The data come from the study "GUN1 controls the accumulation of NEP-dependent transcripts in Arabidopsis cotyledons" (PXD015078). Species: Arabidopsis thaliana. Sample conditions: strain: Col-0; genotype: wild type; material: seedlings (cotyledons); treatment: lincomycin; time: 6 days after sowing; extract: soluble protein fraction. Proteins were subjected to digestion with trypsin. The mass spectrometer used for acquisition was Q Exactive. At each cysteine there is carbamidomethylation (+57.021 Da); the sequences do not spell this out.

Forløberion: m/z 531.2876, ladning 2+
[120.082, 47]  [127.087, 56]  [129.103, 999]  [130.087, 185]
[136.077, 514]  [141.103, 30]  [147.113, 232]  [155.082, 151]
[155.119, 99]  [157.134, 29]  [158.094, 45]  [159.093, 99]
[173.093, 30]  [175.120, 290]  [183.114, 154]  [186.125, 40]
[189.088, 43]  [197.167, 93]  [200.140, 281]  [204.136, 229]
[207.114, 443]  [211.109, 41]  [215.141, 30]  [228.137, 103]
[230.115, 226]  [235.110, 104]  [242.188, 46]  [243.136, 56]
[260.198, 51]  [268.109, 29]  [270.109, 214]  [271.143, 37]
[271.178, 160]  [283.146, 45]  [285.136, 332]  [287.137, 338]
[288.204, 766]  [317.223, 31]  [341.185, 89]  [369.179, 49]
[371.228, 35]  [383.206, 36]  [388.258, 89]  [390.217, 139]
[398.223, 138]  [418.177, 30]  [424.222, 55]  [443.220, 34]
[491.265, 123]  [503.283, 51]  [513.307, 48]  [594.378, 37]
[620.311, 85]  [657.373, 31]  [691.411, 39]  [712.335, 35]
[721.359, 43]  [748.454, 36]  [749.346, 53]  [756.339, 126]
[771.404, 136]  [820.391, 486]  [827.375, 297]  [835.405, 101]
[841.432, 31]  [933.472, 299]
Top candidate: KLAEETWGK (very high)
Modified residues: none
Chemical formula: C48H76N12O15
Calculated monoisotopic mass: 1060.5553 Da
Cleavages seen: 8 of 8
Precursor neutral mass: 1060.561 Da
Matched peaks: [(147.11, "y1"), (204.14, "y2"), (390.22, "y3"), (491.27, "y4"), (620.31, "y5"), (749.35, "y6"), (820.39, "y7"), (933.47, "y8"), (242.19, "b2"), (129.10, "y1-H2O"), (130.09, "y1-NH3"), (186.13, "y2-H2O"), (443.22, "internal LAEE"), (159.09, "imm(W)")]